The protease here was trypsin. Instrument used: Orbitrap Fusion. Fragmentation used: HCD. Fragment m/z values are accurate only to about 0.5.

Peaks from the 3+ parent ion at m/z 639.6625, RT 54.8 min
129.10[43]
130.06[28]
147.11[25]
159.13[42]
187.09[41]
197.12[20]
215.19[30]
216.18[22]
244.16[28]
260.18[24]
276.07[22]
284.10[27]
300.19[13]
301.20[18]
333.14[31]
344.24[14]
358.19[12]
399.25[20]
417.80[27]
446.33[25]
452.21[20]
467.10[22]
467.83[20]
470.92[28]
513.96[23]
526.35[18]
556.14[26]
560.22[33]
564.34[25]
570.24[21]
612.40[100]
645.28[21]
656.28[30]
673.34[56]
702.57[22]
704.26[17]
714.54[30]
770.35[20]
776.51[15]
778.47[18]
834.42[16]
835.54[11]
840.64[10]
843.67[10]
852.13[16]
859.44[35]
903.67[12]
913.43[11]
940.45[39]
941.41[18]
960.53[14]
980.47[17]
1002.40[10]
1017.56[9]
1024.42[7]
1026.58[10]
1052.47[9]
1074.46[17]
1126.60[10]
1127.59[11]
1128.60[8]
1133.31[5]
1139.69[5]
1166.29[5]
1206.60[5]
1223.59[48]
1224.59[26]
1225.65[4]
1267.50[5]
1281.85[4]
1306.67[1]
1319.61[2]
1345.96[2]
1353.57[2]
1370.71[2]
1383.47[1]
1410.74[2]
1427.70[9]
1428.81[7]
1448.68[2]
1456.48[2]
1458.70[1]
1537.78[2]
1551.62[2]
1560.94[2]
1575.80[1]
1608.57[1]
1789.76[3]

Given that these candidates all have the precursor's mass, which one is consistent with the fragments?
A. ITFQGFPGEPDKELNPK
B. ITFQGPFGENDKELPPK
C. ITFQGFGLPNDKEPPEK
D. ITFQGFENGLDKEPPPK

Option: A; peptide: ITFQGFPGEPDKELNPK.

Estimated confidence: 0.99
Peak annotations:
129.10  y1-H2O
147.11  y1
187.09  a2
197.12  b2-H2O
215.19  b2
244.16  y2
344.24  b3-H2O
358.19  y3
470.92  y8²⁺
526.35  y9-H2O²⁺
612.40  y11²⁺
714.54  y13²⁺
778.47  y14²⁺
852.13  y15²⁺
940.45  y8
941.41  y8 13C
1052.47  y9-NH3
1074.46  b10
1126.60  y10
1206.60  y11-NH3
1223.59  y11
1224.59  y11 13C
1370.71  y12
1410.74  y13-NH3
1427.70  y13
1428.81  y13 13C